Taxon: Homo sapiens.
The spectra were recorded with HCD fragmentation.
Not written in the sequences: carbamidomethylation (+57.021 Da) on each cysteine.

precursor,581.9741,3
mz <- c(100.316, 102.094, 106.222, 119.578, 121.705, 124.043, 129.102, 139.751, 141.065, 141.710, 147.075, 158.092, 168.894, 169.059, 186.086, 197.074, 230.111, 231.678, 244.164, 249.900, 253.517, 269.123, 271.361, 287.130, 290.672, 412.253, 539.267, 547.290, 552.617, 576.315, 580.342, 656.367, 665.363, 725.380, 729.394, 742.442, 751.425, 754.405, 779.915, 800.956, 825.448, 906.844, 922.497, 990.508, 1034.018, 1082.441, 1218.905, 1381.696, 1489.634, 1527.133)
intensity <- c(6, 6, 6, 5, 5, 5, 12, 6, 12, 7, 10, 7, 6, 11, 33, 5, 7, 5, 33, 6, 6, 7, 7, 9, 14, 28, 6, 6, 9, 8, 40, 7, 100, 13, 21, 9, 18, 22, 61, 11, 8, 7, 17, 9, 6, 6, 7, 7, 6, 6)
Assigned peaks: 244.16 is y2 | 412.25 is y4 | 580.34 is y6 | 290.67 is y6++ | 754.41 is y8 | 825.45 is y9 | 922.50 is y10 | 665.36 is y14++ | 729.39 is y15++ | 779.92 is y16++ | 186.09 is b2 | 287.13 is b3 | 990.51 is b10 | 539.27 is b11++ | 129.10 is y1-H2O | 169.06 is b2-NH3 | 269.12 is b3-H2O | 158.09 is a2 | 230.11 is int TQ
Best candidate: ANTQPRGPPASSPAPAPK
Reliability: secure, 99%
Elemental formula: C75H122N24O24
Calculated mass: 1742.9064 Da
Share of listed intensity explained: 66%
Protein's organism: Homo sapiens
Observed mass: 1742.900 Da
Residues whose order the peaks leave open: A1-N2, P5-P8, P13-A14, P15-A16, P17-K18